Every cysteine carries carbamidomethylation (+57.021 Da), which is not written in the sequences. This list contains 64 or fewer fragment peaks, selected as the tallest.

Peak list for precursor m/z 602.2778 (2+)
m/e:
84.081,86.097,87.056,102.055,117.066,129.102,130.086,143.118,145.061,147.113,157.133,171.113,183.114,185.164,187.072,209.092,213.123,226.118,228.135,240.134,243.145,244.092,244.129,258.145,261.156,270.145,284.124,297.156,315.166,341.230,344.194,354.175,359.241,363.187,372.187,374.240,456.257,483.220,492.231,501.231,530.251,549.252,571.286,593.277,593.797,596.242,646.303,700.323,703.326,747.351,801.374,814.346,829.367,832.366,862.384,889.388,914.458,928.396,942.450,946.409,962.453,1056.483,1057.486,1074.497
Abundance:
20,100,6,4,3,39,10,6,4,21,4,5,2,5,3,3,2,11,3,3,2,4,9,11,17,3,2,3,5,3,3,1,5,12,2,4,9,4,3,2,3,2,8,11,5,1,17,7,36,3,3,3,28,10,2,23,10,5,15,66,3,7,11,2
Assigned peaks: 147.113 [y1+] | 363.187 [y3+] | 492.231 [y4+] | 549.252 [y5+] | 646.303 [y6+] | 703.326 [y7+] | 832.366 [y8+] | 889.388 [y9+] | 946.409 [y10+] | 530.251 [y11++] | 145.061 [b2+] | 258.145 [b3+] | 315.166 [b4+] | 372.187 [b5+] | 501.231 [b6+] | 928.396 [b11+] | 129.102 [y1-H2O+] | 130.086 [y1-NH3+] | 240.134 [b3-H2O+] | 297.156 [b4-H2O+] | 354.175 [b5-H2O+] | 483.220 [b6-H2O+] | 117.066 [a2+] | 344.194 [a5+] | 593.277 [precursor-H2O++] | 143.118 [int. GL-CO] | 171.113 [int. GL] | 187.072 [int. GE] | 228.135 [int. GLG] | 244.092 [int. GGE] | 284.124 [int. EGP] | 84.081 [immonium K-NH3] | 86.097 [immonium L/I] | 102.055 [immonium E]
Putative peptide: SGLGGEGPGESEK
ID confidence: high, 99%
PTMs: none; Formula: C48H78N14O22; Theoretical neutral mass: 1202.5415 Da; Precursor mass error: -0.4 ppm; Backbone bonds with an ion: 11 of 12; From protein: EMILIN-1 (EMILIN1, Q9Y6C2); Residues: 165-177; Organism: Homo sapiens

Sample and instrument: Source organism: Homo sapiens. Fragmentation mode: HCD.